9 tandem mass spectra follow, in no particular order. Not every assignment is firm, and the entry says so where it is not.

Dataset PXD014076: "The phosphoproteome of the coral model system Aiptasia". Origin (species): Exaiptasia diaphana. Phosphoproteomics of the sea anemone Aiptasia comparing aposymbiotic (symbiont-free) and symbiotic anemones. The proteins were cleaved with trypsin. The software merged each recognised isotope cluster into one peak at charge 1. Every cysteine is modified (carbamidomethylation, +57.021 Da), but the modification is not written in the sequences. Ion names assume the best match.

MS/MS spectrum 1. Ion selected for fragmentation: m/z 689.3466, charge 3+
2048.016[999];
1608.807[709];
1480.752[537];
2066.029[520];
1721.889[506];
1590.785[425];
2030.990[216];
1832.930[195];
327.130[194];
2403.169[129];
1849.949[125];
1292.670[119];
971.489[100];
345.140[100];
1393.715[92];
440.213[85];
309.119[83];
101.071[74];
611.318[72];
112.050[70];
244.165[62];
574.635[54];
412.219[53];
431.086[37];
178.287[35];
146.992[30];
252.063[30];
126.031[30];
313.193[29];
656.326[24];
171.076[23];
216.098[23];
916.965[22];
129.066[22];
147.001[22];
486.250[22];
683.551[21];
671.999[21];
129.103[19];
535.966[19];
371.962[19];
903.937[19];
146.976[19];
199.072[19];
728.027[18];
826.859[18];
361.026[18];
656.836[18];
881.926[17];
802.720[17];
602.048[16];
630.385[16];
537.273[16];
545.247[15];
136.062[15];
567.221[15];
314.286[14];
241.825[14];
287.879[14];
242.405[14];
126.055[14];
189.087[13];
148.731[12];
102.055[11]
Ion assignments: 244.165 -> y2 +PK, 313.193 -> y5^2 +RPQ, 971.489 -> y9, 486.250 -> y9^2, 1292.670 -> y12 +HAI, 1393.715 -> y13 +T, 1480.752 -> y14 +S, 1608.807 -> y15 +Q, 1721.889 -> y16 +I, 574.635 -> y16^3, 1849.949 -> y17 +Q, 345.140 -> b3 +ESQ, 129.103 -> y1-18, 1590.785 -> y15-18, 1832.930 -> y17-17, 916.965 -> y17-17^2, 199.072 -> b2-18, 327.130 -> b3-18, 440.213 -> b4-18, 102.055 -> a1, 189.087 -> a2, 2066.029 -> precursor, 216.098 -> internal-SQ, 101.071 -> immonium Q
Likeliest peptide: ESQIQSTHAIGSSDRPQPK 98%
Precursor error: -0.4 ppm; Bonds covered: 9 of 18

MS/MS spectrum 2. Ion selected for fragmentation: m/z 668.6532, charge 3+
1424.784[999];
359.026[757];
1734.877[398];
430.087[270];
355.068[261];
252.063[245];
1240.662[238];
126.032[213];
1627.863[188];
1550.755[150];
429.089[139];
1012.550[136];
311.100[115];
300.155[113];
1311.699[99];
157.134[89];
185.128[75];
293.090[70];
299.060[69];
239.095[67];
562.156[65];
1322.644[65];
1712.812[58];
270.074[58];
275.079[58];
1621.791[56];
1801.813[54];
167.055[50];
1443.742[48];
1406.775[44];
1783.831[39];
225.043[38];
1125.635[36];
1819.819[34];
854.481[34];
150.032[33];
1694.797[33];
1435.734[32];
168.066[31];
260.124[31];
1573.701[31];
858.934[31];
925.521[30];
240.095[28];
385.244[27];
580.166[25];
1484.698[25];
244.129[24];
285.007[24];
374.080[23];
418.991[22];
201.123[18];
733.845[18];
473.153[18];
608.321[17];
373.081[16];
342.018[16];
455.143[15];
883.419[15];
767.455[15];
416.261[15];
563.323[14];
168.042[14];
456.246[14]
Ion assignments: no ion series assigned
Likeliest peptide: unknown

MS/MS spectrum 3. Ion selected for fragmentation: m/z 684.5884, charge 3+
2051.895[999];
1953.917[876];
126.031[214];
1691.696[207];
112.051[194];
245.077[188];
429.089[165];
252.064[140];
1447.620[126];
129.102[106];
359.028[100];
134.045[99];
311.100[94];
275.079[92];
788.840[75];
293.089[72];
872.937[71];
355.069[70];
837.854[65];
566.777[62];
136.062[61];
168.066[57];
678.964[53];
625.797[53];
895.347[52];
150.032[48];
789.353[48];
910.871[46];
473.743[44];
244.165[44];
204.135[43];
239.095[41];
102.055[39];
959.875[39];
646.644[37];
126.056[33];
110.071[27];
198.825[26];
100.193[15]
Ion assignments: no ion series assigned
Likeliest peptide: unassigned

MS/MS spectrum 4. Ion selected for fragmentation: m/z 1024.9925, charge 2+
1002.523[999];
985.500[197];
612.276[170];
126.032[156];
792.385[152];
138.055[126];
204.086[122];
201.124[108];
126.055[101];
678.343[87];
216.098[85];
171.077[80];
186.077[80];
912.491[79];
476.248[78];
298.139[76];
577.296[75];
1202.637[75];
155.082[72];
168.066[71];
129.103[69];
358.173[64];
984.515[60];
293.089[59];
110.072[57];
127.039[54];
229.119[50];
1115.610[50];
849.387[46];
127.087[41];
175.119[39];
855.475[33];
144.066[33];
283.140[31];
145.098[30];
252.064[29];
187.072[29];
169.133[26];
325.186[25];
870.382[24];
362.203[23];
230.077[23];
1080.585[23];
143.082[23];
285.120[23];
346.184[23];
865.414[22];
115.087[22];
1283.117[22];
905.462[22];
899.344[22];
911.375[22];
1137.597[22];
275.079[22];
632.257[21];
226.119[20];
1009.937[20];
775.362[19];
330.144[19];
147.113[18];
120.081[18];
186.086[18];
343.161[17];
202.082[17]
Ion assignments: 147.113 -> y1 +K, 362.203 -> y3 +NT, 476.248 -> y4 +N, 577.296 -> y5 +T, 678.343 -> y6 +T, 792.385 -> y7 +N, 905.462 -> y8 +I, 1002.523 -> y9 +P, 1115.610 -> y10 +L, 1202.637 -> y11 +S, 229.119 -> b2 +DL, 632.257 -> b6, 129.103 -> y1-18, 775.362 -> y7-17, 984.515 -> y9-18, 985.500 -> y9-17, 298.139 -> b3-18, 201.124 -> a2, 202.082 -> internal-SN, 216.098 -> internal-NT, 230.077 -> internal-ND, 325.186 -> internal-PIN, 330.144 -> internal-TNN
Likeliest peptide: DLSSNDNTSLPINTTNNTK 99%
Precursor error: +2.3 ppm; Bonds covered: 12 of 18

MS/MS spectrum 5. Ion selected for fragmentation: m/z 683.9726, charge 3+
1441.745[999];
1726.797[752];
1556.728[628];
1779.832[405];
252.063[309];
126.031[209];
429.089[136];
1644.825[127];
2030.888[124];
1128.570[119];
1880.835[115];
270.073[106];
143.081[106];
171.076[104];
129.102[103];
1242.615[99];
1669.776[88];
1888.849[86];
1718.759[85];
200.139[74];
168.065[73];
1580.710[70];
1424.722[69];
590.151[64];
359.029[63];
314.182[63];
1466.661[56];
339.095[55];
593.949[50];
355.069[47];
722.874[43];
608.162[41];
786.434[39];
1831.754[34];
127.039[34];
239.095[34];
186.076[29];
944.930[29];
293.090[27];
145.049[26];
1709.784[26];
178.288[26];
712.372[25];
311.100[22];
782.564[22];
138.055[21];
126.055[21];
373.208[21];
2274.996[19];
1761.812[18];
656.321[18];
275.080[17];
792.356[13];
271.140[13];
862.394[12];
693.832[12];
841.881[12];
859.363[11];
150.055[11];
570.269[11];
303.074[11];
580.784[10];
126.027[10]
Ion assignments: no ion series assigned
Likeliest peptide: unidentified

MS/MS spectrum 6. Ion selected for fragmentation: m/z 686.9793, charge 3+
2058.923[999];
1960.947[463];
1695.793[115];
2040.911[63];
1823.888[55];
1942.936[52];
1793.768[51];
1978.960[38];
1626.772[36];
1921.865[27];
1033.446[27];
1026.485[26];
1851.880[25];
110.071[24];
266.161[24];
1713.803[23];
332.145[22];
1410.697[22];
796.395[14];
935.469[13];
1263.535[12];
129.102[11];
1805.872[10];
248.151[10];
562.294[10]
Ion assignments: 562.294 -> y5, 796.395 -> y7 +SF, 1026.485 -> y9 +TE, 1410.697 -> y12 +RLD, 1626.772 -> y14 +TD, 1793.768 -> y15 +S[Phospho], 1921.865 -> y16 +K, 266.161 -> b2 +HK, 1033.446 -> b8, 1263.535 -> b10 +TE, 1695.793 -> y15-98, 1823.888 -> y16-98, 248.151 -> b2-18, 935.469 -> b8-98, 2058.923 -> precursor, 110.071 -> immonium H
Likeliest peptide: HKS[Phospho]TDRLDTESFSNVSR 80%; alternatively HKST[Phospho]DRLDTESFSNVSR 10%

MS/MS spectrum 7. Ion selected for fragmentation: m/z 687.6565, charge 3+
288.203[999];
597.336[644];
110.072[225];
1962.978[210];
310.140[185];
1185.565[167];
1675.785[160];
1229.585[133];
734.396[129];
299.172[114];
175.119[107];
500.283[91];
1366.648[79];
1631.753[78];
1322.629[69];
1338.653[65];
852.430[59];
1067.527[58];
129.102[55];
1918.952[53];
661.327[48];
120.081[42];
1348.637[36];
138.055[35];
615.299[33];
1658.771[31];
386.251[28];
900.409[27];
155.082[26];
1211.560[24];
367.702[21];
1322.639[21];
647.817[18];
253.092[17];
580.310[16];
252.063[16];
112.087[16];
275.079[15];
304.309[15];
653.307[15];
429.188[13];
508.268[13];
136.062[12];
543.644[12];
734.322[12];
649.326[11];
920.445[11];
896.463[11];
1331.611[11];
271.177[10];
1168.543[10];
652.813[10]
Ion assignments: 175.119 -> y1 +R, 288.203 -> y2 +L, 500.283 -> y4 +PD, 597.336 -> y5 +P, 299.172 -> y5^2, 734.396 -> y6 +H, 367.702 -> y6^2, 1067.527 -> y9 +FAD, 386.251 -> b3 +KTR, 271.177 -> y2-17, 580.310 -> y5-17, 734.322 -> b6-17, 896.463 -> b8-98, 1229.585 -> b11-98, 615.299 -> b11-98^2, 1366.648 -> b12-98, 1675.785 -> b15-98, 253.092 -> internal-DH, 310.140 -> internal-PPD, 110.072 -> immonium H, 112.087 -> immonium R-17, 120.081 -> immonium F
Likeliest peptide: KTRPTS[Phospho]QDFADHPPDLR 60%; alternatively KTRPT[Phospho]SQDFADHPPDLR 35%

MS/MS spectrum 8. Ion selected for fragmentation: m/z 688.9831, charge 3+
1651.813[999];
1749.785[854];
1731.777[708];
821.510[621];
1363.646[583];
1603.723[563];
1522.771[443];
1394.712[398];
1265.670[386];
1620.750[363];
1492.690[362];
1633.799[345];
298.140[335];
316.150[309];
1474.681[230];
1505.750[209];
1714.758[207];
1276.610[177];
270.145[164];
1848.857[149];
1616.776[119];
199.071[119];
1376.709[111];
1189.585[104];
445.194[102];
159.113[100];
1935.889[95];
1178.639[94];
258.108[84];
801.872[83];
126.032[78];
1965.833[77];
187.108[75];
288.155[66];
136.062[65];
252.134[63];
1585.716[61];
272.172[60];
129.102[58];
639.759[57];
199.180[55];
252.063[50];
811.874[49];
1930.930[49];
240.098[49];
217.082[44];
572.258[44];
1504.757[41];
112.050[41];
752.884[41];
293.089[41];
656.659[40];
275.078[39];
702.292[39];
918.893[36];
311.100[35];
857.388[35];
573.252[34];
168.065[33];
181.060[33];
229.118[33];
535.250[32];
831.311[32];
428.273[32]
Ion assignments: 272.172 -> y2 +PR, 428.273 -> y3 +R, 821.510 -> y7, 1189.585 -> y10 +SNS[Phospho], 1276.610 -> y11 +S, 1363.646 -> y12 +S, 1492.690 -> y13 +E, 1620.750 -> y14 +Q, 1749.785 -> y15 +E, 1848.857 -> y16 +V, 1935.889 -> y17 +S, 217.082 -> b2 +[Acetyl]-SS, 316.150 -> b3 +V, 445.194 -> b4 +E, 573.252 -> b5 +Q, 702.292 -> b6 +E, 1178.639 -> y11-98, 1265.670 -> y12-98, 1394.712 -> y13-98, 1474.681 -> y13-18, 1522.771 -> y14-98, 1603.723 -> y14-17, 801.872 -> y14-18^2, 1651.813 -> y15-98, 1731.777 -> y15-18, 199.071 -> b2-18, 298.140 -> b3-18, 288.155 -> a3, 159.113 -> internal-SV-28, 187.108 -> internal-SV, 229.118 -> internal-VE, 240.098 -> internal-EQ-18, 258.108 -> internal-EQ
Likeliest peptide: [Acetyl]-SSVEQESSSNS[Phospho]PPAKRPR 75%; alternatively [Acetyl]-SSVEQESSS[Phospho]NSPPAKRPR 15%; alternatively [Acetyl]-SSVEQESS[Phospho]SNSPPAKRPR 5%

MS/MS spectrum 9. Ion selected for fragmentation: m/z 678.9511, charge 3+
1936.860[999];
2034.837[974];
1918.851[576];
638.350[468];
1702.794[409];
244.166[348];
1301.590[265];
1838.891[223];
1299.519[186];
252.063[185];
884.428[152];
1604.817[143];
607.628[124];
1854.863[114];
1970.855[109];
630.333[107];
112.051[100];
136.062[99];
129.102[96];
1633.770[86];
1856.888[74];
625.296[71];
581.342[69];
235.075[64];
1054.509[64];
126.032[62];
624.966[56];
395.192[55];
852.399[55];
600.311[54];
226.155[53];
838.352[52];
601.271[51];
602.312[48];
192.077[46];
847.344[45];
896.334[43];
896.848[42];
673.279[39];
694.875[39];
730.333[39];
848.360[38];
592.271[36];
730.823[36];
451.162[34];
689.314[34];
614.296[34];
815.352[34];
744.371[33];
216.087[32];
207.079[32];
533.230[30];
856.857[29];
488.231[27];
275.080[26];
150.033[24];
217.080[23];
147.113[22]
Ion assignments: 147.113 -> y1 +K, 244.166 -> y2 +P, 638.350 -> y6, 488.231 -> y8^2 +RT[Phospho], 1301.590 -> y11 +PND, 1633.770 -> y14 +FGK, 235.075 -> b2 +M[Oxidation]S, 896.334 -> b15^2, 129.102 -> y1-18, 226.155 -> y2-18, 602.312 -> y11-98^2, 694.875 -> y13-98^2, 1702.794 -> y15-98, 451.162 -> b4-98, 1299.519 -> b11-98, 207.079 -> a2, 673.279 -> precursor-17^3, 2034.837 -> precursor, 395.192 -> internal-PPAE
Likeliest peptide: M[Oxidation]SS[Phospho]FGKPNDRT[Phospho]PPAEPK 90%; alternatively M[Oxidation]S[Phospho]SFGKPNDRT[Phospho]PPAEPK 10%
Precursor error: -0.2 ppm; Bonds covered: 7 of 16